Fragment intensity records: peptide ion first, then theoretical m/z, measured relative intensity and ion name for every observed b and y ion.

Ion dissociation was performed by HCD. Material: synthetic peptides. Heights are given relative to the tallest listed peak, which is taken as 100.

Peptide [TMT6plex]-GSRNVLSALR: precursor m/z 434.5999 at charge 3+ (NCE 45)
175.119;100 y1
265.666;25 b3^2
287.192;17 b1
288.203;9 y2
322.688;23 b4^2
359.240;10 y3
372.222;16 b5^2
374.224;18 b2
428.764;12 b6^2
446.272;48 y4
472.280;15 b7^2
507.798;2 b8^2
508.304;2 y9^2
530.325;3 b3
559.356;33 y5
644.368;2 b4
658.425;11 y6
743.436;4 b5
772.468;11 y7
943.552;4 b7

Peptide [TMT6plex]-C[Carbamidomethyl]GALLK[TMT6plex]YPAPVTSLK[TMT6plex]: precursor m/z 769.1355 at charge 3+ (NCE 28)
376.276;20 y1
390.201;6 b1
437.284;7 y6^2
489.360;5 y2
518.259;4 b3
521.329;5 y8^2
551.346;38 b6^2
576.392;6 y3
602.861;4 y9^2
631.344;6 b4
632.878;100 b7^2
677.440;14 y4
681.404;6 b8^2
716.923;87 b9^2
744.428;6 b5
765.449;2 b10^2
776.508;3 y5
781.490;12 y10^2
814.984;13 b11^2
838.032;6 y11^2
865.507;3 b12^2
873.561;37 y6
894.574;4 y12^2
909.023;3 b13^2
944.598;5 y7
958.603;8 y14^2
965.565;2 b14^2
1041.651;25 y8
1101.685;2 b6
1204.714;5 y9
1264.749;3 b7

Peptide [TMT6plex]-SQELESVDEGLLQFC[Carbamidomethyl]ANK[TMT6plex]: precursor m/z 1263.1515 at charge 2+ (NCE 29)
376.276;37 y1
445.261;11 b2
490.319;11 y2
561.356;16 y3
574.303;32 b3
687.387;37 b4
721.386;42 y4
816.430;63 b5
868.455;42 y5
996.513;37 y6
1002.531;47 b7
1109.598;42 y7
1117.557;100 b8
1246.600;32 b9
1279.703;37 y9
1408.746;84 y10
1416.706;32 b11
1523.773;58 y11
1529.790;47 b12
1657.848;16 b13
1709.873;58 y13

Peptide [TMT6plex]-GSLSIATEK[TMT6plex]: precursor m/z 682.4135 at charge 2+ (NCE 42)
287.192;23 b1
374.224;51 b2
376.276;79 y1
487.308;45 b3
505.318;29 y2
574.340;100 b4
606.366;34 y3
677.403;37 y4
687.424;42 b5
758.461;42 b6
790.487;12 y5
859.509;20 b7
877.519;18 y6
988.551;8 b8
1077.635;6 y8

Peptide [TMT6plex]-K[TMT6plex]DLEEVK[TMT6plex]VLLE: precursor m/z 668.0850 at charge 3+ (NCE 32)
148.060;5 y1
261.145;14 y2
294.218;5 b1^2
351.731;100 b2^2
408.273;16 b3^2
472.794;28 b4^2
473.297;12 y4
537.316;35 b5^2
586.850;16 b6^2
702.455;2 b2
765.479;21 b7^2
815.013;12 b8^2
830.555;9 y5
871.555;12 b9^2
928.097;2 b10^2
929.623;7 y6
1058.666;7 y7
1073.624;2 b5
1187.708;2 y8
1300.792;12 y9

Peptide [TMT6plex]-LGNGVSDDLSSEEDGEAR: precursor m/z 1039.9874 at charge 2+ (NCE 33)
175.119;20 y1
246.156;46 y2
343.254;26 b1
375.199;2 y3
400.276;11 b2
432.220;100 y4
514.319;14 b3
547.247;13 y5
571.340;11 b4
670.409;18 b5
676.290;9 y6
757.441;5 b6
805.332;2 y7
872.468;24 b7
892.364;2 y8
979.396;4 y9
987.494;29 b8
1092.480;22 y10
1100.578;6 b9
1187.611;3 b10
1207.507;13 y11
1274.643;1 b11
1322.534;2 y12
1403.685;3 b12
1409.566;6 y13
1532.728;2 b13
1565.656;2 y15
1647.755;6 b14
1736.721;2 y17
1833.819;1 b16

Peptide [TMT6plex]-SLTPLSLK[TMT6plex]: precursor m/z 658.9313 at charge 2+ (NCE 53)
317.202;100 b1
376.276;23 y1
430.286;35 b2
489.360;6 y2
531.334;15 b3
576.392;8 y3
689.476;2 y4
741.471;1 b5
786.529;3 y5